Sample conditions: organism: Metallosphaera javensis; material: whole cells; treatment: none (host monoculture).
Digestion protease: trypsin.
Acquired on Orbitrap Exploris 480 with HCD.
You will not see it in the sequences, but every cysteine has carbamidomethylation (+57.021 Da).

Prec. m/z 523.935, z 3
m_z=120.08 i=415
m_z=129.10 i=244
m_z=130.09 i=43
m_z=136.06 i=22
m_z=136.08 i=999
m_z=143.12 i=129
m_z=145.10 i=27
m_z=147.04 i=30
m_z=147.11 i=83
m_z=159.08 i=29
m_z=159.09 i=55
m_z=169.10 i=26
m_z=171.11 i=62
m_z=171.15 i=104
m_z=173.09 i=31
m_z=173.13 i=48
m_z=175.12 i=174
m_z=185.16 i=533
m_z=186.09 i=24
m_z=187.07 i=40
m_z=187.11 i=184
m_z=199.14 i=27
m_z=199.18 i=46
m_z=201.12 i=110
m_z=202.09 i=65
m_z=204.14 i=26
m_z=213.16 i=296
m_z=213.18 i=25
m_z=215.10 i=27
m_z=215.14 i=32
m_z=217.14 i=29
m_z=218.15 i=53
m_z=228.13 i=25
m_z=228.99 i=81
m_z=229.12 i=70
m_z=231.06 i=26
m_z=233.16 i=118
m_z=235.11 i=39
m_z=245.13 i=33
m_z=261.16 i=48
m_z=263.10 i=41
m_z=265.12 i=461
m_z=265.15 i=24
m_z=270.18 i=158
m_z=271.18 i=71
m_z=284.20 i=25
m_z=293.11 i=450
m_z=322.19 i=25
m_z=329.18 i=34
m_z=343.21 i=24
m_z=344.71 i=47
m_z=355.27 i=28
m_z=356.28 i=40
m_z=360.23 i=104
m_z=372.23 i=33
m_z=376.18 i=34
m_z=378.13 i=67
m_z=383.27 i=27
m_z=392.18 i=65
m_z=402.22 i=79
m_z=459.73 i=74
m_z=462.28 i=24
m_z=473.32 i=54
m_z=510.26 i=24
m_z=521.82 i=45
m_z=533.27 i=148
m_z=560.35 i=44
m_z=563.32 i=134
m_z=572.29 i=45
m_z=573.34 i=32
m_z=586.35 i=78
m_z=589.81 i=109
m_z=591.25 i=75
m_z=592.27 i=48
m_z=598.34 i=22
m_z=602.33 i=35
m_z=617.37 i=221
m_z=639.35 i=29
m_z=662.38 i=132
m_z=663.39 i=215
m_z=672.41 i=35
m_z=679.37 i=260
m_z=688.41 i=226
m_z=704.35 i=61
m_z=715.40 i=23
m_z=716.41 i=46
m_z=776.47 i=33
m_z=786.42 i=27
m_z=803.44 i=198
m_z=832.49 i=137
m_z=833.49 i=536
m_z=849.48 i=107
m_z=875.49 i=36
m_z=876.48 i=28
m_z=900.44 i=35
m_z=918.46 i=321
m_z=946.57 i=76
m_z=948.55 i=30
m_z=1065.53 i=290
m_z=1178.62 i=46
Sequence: YEVLFDDAGSIGKR, probability 99%
Cleavages seen: 11 of 13
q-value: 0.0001
Order taken from the database: Y1-E2, G12-K13
Matched peaks: 175.12 y1, 360.23 y3, 473.32 y4, 560.35 y5, 617.37 y6, 688.41 y7, 344.71 y7++, 803.44 y8, 402.22 y8++, 918.46 y9, 459.73 y9++, 1065.53 y10, 533.27 y10++, 1178.62 y11, 589.81 y11++, 639.35 y12++, 293.11 b2, 392.18 b3, 343.21 y3-NH3, 265.12 a2, 143.12 IG-CO internal, 159.08 DA-CO internal, 171.11 IG internal, 173.13 SI-CO internal, 187.07 DA internal, 201.12 SI internal, 229.12 EV internal, 231.06 DD internal, 233.16 LF-CO internal, 235.11 FD-CO internal, 261.16 LF internal, 263.10 FD internal, 329.18 AGSI internal, 378.13 FDD internal, 120.08 imm(F), 136.08 imm(Y)
Probable second peptide in the scan: VLGLVTSVTR (2+, m/z 522.82): 213.16 b2, 270.18 b3, 563.32 y5, 662.38 y6, 832.49 y8